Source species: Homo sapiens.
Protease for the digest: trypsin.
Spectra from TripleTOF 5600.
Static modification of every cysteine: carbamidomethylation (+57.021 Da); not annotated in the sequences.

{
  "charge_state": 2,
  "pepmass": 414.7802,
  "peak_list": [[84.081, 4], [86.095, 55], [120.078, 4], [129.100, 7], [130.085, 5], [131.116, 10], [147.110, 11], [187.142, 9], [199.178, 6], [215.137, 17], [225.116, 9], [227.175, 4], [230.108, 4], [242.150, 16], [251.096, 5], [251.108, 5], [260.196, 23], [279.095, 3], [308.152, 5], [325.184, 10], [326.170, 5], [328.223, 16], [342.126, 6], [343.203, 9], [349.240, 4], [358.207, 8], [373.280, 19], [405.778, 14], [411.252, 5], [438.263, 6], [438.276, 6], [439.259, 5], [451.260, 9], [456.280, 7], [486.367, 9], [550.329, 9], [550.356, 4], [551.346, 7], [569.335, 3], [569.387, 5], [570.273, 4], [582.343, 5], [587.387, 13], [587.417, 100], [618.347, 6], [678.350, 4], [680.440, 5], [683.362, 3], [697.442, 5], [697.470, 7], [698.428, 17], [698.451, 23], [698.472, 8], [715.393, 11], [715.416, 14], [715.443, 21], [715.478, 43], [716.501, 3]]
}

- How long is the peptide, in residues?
  The peptide has 7 residues.

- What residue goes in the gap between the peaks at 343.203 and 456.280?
  Gap: 113.077 | Match: leucine or isoleucine (L/I) | Residue mass: 113.084

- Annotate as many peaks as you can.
    84.081 immonium K-NH3
  86.095 immonium L/I
  130.085 y1-NH3
  147.110 y1
  215.137 int(TI)
  227.175 int(II)
  242.150 b2
  260.196 y2
  325.184 b3-H2O
  326.170 b3-NH3
  328.223 int(TII)
  343.203 b3
  349.240 y6-H2O++
  373.280 y3
  405.778 p-H2O++
  438.276 b4-H2O
  439.259 b4-NH3
  456.280 b4
  486.367 y4
  551.346 b5-H2O
  587.417 y5
  697.470 y6-H2O
  698.451 y6-NH3
  715.478 y6

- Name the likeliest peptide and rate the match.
  IQTIILK (0.99)

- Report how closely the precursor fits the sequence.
  m/z (calc) = 414.7813; error = -2.6 ppm.

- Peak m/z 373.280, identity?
  Ion: y3. m/z: 373.280. Corresponds to the last 3 residues (ILK), charge 1+.

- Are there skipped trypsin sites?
  Zero missed sites.

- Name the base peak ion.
  At m/z 587.417: y5, corresponding to the last 5 residues (TIILK), charge 1+.